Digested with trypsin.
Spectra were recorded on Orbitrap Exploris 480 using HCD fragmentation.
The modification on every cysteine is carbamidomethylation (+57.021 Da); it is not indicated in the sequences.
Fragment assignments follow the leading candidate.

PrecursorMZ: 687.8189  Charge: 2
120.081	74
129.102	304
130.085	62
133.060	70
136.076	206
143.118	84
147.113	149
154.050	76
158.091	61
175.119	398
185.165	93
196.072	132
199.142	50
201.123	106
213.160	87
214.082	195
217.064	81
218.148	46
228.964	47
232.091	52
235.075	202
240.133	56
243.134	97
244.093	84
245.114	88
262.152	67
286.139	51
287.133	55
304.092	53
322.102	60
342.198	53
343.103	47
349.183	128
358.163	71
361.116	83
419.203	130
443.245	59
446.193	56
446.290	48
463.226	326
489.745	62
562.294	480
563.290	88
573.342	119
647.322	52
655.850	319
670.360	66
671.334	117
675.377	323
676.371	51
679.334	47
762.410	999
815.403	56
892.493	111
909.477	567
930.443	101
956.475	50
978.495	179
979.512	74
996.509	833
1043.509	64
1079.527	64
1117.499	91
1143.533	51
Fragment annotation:
175.119,y1 +R
262.152,y2 +S
349.183,y3 +S
463.226,y4 +N
562.294,y5 +V
675.377,y6 +I
762.410,y7 +S
909.477,y8 +F
996.509,y9 +S
232.091,b3 +GSS
158.091,y1-NH3
978.495,y9-H2O
214.082,b3-H2O
361.116,b4-H2O
185.165,int. IV-CO
201.123,int. SI
213.160,int. IV
217.064,int. SM[+15.9949]-H2O
235.075,int. SM[+15.9949]
120.081,Imm-F
Putative peptide: GSSM[+15.9949]SFSIVNSSR
Certainty: 99%
Alternatives: none
PTMs: oxidation on M4
Chemical formula: C55H91N17O22S
Theoretical neutral mass: 1373.6245 Da
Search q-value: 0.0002